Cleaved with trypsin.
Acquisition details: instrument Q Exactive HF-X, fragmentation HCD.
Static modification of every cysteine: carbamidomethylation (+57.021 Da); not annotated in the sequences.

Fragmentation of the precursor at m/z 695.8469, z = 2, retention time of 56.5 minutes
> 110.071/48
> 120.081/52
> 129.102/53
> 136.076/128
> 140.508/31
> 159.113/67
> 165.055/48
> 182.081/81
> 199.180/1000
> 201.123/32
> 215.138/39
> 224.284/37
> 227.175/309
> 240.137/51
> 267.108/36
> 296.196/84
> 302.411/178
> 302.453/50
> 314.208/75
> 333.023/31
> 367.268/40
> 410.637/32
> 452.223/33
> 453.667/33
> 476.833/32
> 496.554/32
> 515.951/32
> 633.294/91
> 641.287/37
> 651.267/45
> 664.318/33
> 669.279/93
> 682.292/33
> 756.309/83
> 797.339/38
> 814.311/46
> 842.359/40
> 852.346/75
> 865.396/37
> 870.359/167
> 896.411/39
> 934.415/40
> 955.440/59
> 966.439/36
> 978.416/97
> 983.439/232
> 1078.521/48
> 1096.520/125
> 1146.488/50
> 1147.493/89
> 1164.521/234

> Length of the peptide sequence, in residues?
The peptide has 12 residues.

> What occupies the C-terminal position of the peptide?
Y, tyrosine.

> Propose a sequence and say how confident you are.
- LISVDTEHSNIY, very high

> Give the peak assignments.
Imm-H at 110.071, Imm-Y at 136.076, y1 at 182.081, a2 at 199.180, int. IS at 201.123, b2 at 227.175, int. EH at 267.108, b3-H2O at 296.196, b3 at 314.208, int. HSNI at 452.223, y5 at 633.294, y8 at 978.416, b10-H2O at 1078.521, b10 at 1096.520, y10-NH3 at 1147.493, y10 at 1164.521